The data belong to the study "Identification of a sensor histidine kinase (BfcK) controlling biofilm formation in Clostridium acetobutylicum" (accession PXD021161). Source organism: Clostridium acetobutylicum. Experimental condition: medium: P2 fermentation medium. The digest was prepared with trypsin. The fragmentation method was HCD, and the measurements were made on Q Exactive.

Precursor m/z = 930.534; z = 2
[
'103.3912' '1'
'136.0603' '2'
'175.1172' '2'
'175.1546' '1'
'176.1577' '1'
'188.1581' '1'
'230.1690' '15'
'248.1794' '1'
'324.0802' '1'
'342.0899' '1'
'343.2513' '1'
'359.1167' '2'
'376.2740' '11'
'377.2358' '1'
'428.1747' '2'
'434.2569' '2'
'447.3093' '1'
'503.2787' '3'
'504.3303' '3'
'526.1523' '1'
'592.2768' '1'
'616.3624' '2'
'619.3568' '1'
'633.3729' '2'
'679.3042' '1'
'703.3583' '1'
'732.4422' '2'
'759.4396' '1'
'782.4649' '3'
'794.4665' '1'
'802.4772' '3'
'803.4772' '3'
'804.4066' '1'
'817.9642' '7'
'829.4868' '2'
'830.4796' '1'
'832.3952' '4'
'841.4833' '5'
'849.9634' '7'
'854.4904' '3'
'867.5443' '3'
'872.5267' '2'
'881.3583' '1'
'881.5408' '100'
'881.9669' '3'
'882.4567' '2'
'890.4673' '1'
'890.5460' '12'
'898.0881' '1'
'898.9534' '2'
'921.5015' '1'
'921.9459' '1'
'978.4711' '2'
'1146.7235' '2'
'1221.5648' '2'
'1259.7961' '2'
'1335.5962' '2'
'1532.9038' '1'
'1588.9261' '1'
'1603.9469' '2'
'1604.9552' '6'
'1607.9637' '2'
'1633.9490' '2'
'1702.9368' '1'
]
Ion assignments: y1 (376.2740); y2 (504.3303); y3 (633.3729); y4 (732.4422); y6 (1146.7235); y7 (1259.7961); b2 (434.2569); b3-H3PO4 (503.2787); b4-H3PO4 (616.3624); p-H3PO4++ (881.5408); whole tag (230.1690)
Leading candidate: (+229.16)-GFS(+79.97)IGK(+229.16)VEQK(+229.16) (confidence 0.98)
Modified residues: a TMT 6/10/11-plex tag on the N-terminus, phosphorylation on S3, a TMT 6/10/11-plex tag on K6 and a TMT 6/10/11-plex tag on K10; Chemical formula: C73[13C]12H142N16[15N]3O24P; Bonds covered: 7 of 9; From protein: Acyl-CoA dehydrogenase, short-chain specific (bcd, P52042); Residues: 192-201; Measured neutral mass: 1859.053 Da; Stretches of unproven order: G1-F2, G5-K6